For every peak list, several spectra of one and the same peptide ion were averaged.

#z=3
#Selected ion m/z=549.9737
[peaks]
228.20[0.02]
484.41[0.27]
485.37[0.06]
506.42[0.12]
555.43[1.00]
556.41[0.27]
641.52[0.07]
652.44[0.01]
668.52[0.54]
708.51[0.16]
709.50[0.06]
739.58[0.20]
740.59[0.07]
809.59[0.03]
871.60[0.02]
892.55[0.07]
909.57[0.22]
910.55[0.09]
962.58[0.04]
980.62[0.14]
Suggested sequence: REVVAIASNALETFK (confidence 90%)
Modified residues: none
Intensity explained: 97%
Bond coverage: 6 of 14
Order not shown by the fragments: R1-V4, S8-N9, L11-K15
Interpreted peaks:
  484.41 b(4)
  485.37 b(4) M+1
  506.42 b(10)++
  555.43 b(5)
  556.41 b(5) M+1
  668.52 b(6)
  708.51 y(6)
  709.50 y(6) M+1
  739.58 b(7)
  740.59 b(7) M+1
  809.59 b(8)-NH3
  892.55 y(8)-NH3
  909.57 y(8)
  910.55 y(8) M+1
  962.58 y(9)-H2O
  980.62 y(9)

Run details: The material is from Zea mays. The experiment used HCD for fragmentation. Fragment tolerance: 0.5 m/z.